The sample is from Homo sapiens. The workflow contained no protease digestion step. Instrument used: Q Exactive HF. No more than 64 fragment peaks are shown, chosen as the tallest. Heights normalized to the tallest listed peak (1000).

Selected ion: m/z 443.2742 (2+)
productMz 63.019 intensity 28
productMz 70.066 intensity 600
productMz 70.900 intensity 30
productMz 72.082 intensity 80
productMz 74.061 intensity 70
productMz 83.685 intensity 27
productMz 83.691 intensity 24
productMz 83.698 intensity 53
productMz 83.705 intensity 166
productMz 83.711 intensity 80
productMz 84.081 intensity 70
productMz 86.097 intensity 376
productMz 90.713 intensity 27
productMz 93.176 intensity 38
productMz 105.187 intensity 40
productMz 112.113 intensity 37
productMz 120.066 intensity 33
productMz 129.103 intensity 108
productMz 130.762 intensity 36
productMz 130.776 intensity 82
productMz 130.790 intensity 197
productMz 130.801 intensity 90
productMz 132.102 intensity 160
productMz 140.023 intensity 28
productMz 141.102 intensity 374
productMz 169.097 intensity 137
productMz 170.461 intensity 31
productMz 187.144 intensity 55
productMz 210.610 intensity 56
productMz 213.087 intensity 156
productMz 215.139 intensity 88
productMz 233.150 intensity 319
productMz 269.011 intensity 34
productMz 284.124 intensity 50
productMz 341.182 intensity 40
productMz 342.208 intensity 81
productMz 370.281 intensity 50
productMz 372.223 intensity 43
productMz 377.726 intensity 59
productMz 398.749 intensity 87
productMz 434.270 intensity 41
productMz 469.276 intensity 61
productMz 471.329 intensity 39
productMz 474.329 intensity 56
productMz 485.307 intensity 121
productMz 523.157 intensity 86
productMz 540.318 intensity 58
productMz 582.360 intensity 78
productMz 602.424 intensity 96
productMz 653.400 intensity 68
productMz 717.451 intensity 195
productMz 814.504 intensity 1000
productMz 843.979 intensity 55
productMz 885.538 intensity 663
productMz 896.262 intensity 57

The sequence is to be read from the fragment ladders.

The precursor appears at m/z 443.2742 with charge 2+; its neutral mass is 884.534 Da.

y series, read from the C-terminus, beginning at water plus a proton (19.018):
y1 132.102: +113.084 = L/I
y2 233.150: +101.048 = T
y4 474.329: +241.179 = tentatively K + L/I, order unknown
y5 602.424: +128.095 = K
y6 717.451: +115.027 = D
y7 814.504: +97.053 = P
Mass difference, last y ion to MH+: 71.04 = A

The b series goes from the N-terminus, and its starting value is a proton (1.007):
b2 169.097: +168.090 = tentatively A + P, order unknown
b3 284.124: +115.027 = D
b5 540.318: +256.194 = maybe K + K
b6 653.400: +113.082 = L/I
Subtracting water and the last b ion from MH+: 214.13 = tentatively L/I + T, order unknown

From b 540.318, y 474.329 and the neutral mass: 128.10 = K

Spectrum assigned to APDKKITL (calc. 884.533 Da). The mass differences alone cannot distinguish L from I.

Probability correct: 0.99
Matched peaks: 70.066 (imm(P)), 74.061 (imm(T)), 84.081 (imm(K-NH3)), 86.097 (imm(L/I)), 132.102 (y1), 141.102 (a2), 169.097 (b2), 213.087 (PD internal), 215.139 (y2-H2O), 233.150 (y2), 284.124 (b3), 341.182 (PDK internal), 370.281 (KKI internal), 372.223 (DKK internal), 377.726 (b7^2+), 398.749 (y7-H2O^2+), 434.270 (parent-H2O^2+), 469.276 (PDKK internal), 471.329 (KKIT internal), 474.329 (y4), 485.307 (DKKI internal), 540.318 (b5), 582.360 (PDKKI internal), 602.424 (y5), 653.400 (b6), 717.451 (y6), 814.504 (y7), 885.538 (parent)